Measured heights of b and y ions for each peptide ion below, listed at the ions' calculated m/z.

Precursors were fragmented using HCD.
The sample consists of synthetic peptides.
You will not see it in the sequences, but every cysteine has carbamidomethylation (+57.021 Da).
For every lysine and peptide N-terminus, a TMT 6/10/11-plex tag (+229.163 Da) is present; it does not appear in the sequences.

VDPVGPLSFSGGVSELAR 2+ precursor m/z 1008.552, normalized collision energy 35
(175.1190, 11) y1;
(246.1561, 1) y2;
(329.2386, 31) b1;
(359.2401, 7) y3;
(444.2656, 100) b2;
(488.2827, 2) y4;
(541.3184, 7) b3;
(575.3148, 2) y5;
(640.3867, 13) b4;
(697.4082, 10) b5;
(731.4046, 2) y7;
(786.9227, 1) y16++;
(788.4261, 4) y8;
(794.4610, 1) b6;
(844.4361, 1) y17++;
(875.4581, 6) y9;
(907.5450, 5) b7;
(1022.5266, 6) y10;
(1109.5586, 8) y11;
(1141.6455, 2) b9;
(1222.6426, 2) y12;
(1228.6775, 2) b10;
(1319.6954, 15) y13;
(1342.7205, 3) b12;
(1376.7168, 24) y14;
(1441.7888, 2) b13;
(1475.7853, 5) y15;
(1528.8209, 1) b14;
(1572.8380, 97) y16;
(1657.8635, 2) b15;
(1687.8650, 22) y17;
(1841.9846, 2) b17

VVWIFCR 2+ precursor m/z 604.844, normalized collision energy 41
(175.1190, 63) y1;
(329.2386, 69) b1;
(335.1496, 12) y2;
(428.3070, 87) b2;
(482.2180, 16) y3;
(595.3021, 15) y4;
(614.3864, 100) b3;
(727.4704, 39) b4;
(781.3814, 27) y5;
(874.5388, 8) b5;
(880.4498, 35) y6

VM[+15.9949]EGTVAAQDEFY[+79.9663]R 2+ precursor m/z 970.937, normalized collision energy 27
(175.1190, 37) y1;
(329.2386, 83) b1;
(418.1486, 10) y2;
(476.2740, 21) b2;
(565.2170, 34) y3;
(605.3166, 45) b3;
(662.3381, 11) b4;
(694.2596, 100) y4;
(763.3857, 21) b5;
(809.2866, 25) y5;
(862.4542, 48) b6;
(933.4913, 47) b7;
(937.3452, 9) y6;
(1004.5284, 26) b8;
(1008.3823, 42) y7;
(1079.4193, 56) y8;
(1132.5870, 20) b9;
(1178.4878, 21) y9;
(1247.6139, 83) b10;
(1336.5569, 40) y11;
(1376.6565, 19) b11;
(1465.5995, 9) y12;
(1612.6349, 25) y13;
(1766.7546, 11) b13

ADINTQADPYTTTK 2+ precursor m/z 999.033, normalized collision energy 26
(301.2073, 8) b1;
(376.2757, 14) y1;
(416.2343, 31) b2;
(477.3234, 9) y2;
(529.3184, 14) b3;
(578.3711, 10) y3;
(643.3613, 11) b4;
(679.4188, 8) y4;
(744.4089, 8) b5;
(842.4821, 1) y5;
(872.4675, 10) b6;
(939.5349, 100) y6;
(943.5046, 11) b7;
(1054.5618, 8) y7;
(1058.5316, 71) b8;
(1125.5989, 6) y8;
(1253.6575, 3) y9;
(1318.6477, 2) b10;
(1354.7052, 3) y10;
(1419.6953, 1) b11;
(1468.7480, 4) y11;
(1581.8322, 3) y12;
(1696.8591, 1) y13

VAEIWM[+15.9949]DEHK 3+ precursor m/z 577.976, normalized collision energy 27
(257.1710, 98) y2++;
(321.6923, 59) y3++;
(329.2386, 10) b1;
(376.2757, 92) y1;
(379.2057, 34) y4++;
(400.2757, 6) b2;
(452.7234, 38) y5++;
(513.3347, 90) y2;
(529.3184, 39) b3;
(545.7631, 42) y6++;
(602.3051, 13) y7++;
(642.4024, 100) b4;
(666.8264, 2) y8++;
(678.8264, 24) b9++;
(702.3450, 9) y9++;
(757.4042, 41) y4;
(828.4817, 34) b5;
(904.4396, 6) y5;
(975.5171, 5) b6;
(1090.5441, 13) b7;
(1219.5867, 9) b8

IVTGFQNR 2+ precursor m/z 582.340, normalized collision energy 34
(175.1190, 68) y1;
(289.1619, 9) y2;
(343.2543, 100) b1;
(417.2205, 5) y3;
(442.3227, 50) b2;
(543.3704, 29) b3;
(564.2889, 4) y4;
(600.3918, 74) b4;
(621.3104, 20) y5;
(722.3580, 37) y6;
(747.4603, 49) b5;
(821.4265, 80) y7;
(875.5188, 21) b6;
(989.5618, 20) b7

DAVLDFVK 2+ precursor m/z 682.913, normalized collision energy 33
(345.1971, 42) b1;
(376.2757, 54) y1;
(416.2343, 39) b2;
(475.3441, 17) y2;
(515.3027, 60) b3;
(622.4125, 94) y3;
(628.3867, 32) b4;
(737.4395, 34) y4;
(743.4137, 100) b5;
(850.5236, 47) y5;
(890.4821, 29) b6;
(949.5920, 20) y6;
(989.5505, 25) b7;
(1020.6291, 26) y7

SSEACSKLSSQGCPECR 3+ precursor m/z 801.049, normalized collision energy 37
(175.1190, 38) y1;
(317.2022, 25) b1;
(335.1496, 100) y2;
(404.2343, 12) b2;
(533.2769, 25) b3;
(561.2449, 38) y4;
(604.3140, 25) b4;
(604.8209, 62) b7++;
(661.3629, 38) b8++;
(704.8790, 50) b9++;
(748.3950, 25) b10++;
(764.3446, 12) b5;
(778.2971, 25) y6;
(812.4243, 25) b11++;
(819.4005, 12) y12++;
(840.9350, 25) b12++;
(920.9503, 50) b13++;
(934.9344, 25) y14++;
(993.3877, 25) y8;
(1033.9980, 38) b15++;
(1042.9717, 25) y16++;
(1080.4197, 38) y9;
(1114.0133, 25) b16++;
(1193.5038, 12) y10

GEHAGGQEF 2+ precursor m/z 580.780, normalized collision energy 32
(166.0863, 10) y1;
(295.1288, 4) y2;
(312.6688, 12) b4++;
(341.1795, 22) b5++;
(369.6902, 32) b6++;
(416.2343, 17) b2;
(423.1874, 1) y3;
(433.7195, 98) b7++;
(498.2408, 100) b8++;
(537.2303, 1) y5;
(553.2932, 53) b3;
(608.2675, 2) y6;
(624.3303, 36) b4;
(681.3517, 25) b5;
(738.3732, 33) b6;
(745.3264, 2) y7;
(866.4318, 21) b7;
(995.4744, 4) b8